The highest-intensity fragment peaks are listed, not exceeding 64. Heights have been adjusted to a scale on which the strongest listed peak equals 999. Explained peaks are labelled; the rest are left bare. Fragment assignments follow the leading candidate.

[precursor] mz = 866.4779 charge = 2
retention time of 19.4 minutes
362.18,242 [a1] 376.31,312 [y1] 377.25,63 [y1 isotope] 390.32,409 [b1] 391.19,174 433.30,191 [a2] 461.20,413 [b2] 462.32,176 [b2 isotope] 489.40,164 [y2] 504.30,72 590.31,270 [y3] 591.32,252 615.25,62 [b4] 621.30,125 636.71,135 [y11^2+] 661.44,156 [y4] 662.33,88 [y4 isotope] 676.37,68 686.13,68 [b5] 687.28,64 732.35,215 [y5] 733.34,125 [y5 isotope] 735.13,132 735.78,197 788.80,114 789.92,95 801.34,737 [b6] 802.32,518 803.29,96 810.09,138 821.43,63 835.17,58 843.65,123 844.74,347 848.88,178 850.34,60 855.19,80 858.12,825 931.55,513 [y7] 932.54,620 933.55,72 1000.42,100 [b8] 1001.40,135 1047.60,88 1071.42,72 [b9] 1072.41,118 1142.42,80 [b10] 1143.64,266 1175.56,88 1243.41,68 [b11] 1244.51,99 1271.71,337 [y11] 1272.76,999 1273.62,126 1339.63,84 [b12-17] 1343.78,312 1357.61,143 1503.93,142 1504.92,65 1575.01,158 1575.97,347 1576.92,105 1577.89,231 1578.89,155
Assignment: [+229.1629]-C[+57.0215]APGADAQAATLK[+229.1629] (0.99)
Modifications: a TMT 6/10/11-plex tag on the N-terminus, carbamidomethylation on C1 and a TMT 6/10/11-plex tag on K13
Elemental formula: C68[13C]8H128N18[15N]2O23S
Calculated mass: 1730.9391 Da
Mass error: +1.2 ppm
Intensity explained: 39%
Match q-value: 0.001
Taxon: Mus musculus
Neutral mass: 1730.941 Da
Order not fixed by the main ion series: P3-G4, A7-Q8

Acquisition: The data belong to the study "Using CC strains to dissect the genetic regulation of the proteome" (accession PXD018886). Taxon: Mus musculus. Conditions of this sample: material: liver; strain: Collaborative Cross inbred strains (mixed); mixed: 10 Collaborative Cross mice of both sexes plus pooled reference channel. Proteolysis was carried out with trypsin. Instrument and fragmentation method: Orbitrap Fusion Lumos, CID. Fragments were measured at unit resolution, so match them within 0.5 m/z.